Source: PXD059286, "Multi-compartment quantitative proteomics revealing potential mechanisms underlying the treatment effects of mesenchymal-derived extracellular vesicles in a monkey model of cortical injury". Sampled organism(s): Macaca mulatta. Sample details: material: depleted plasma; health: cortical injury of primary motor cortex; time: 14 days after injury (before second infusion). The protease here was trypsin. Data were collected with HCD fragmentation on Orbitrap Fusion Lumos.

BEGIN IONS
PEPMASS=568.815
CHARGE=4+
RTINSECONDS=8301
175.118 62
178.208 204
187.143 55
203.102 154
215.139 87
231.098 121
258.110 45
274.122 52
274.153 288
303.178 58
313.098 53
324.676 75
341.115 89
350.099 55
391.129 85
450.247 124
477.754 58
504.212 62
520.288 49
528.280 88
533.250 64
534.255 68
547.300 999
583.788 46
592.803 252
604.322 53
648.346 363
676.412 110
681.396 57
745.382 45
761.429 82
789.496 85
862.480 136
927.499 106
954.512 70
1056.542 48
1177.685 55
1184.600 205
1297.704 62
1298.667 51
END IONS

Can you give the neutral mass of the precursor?
Subtract 1.00728 from the m/z and multiply the result by 4: 2271.231 Da.

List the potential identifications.
TEC[+57.0215]IKPVVQEILTITPFQR, confident

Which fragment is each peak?
175.118 is y1; 187.143 is int LT-CO; 203.102 is a2; 215.139 is int LT; 231.098 is b2; 258.110 is int QE; 274.122 is int C[+57.0215]I; 274.153 is y4++; 303.178 is y2; 324.676 is y5++; 391.129 is b3; 450.247 is y3; 504.212 is b4; 528.280 is b9++; 547.300 is y4; 592.803 is b10++; 648.346 is y5; 761.429 is y6; 862.480 is y7; 927.499 is b8; 1184.600 is b10

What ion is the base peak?
That peak, m/z 547.300, is y4: the last 4 residues (PFQR), charge 1+.

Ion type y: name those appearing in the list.
y1, y2, y3, y4, y5, y6 and y7.

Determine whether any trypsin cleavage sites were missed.
None present.

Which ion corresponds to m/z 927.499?
Peak m/z 927.499 -> b8: the first 8 residues (TECIKPVV), charge 1+.